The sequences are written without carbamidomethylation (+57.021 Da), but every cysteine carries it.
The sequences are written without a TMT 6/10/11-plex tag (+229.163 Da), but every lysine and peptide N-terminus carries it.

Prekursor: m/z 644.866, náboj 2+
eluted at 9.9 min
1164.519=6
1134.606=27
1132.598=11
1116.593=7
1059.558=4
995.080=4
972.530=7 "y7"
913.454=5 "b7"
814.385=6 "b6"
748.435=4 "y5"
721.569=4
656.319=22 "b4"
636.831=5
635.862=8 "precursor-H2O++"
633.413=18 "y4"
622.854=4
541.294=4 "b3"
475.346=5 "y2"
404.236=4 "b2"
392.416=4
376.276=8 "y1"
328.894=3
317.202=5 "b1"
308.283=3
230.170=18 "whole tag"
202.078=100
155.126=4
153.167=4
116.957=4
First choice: SSHDGTVK
Certainty: confident
PTMs: only the fixed ones
Theoretical neutral mass: 1287.7189 Da
Bonds covered: 6 of 7
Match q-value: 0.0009
Measured neutral mass: 1287.717 Da
Termini: one end was not made by the enzyme

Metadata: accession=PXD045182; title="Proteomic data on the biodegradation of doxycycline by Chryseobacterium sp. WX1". Sample: Chryseobacterium sp. P567. The sample: strain: WX1; material: cells; time: 24 h; medium: doxycycline degradation medium. The protease used was trypsin. How were the spectra acquired? On Orbitrap Exploris 480, using HCD.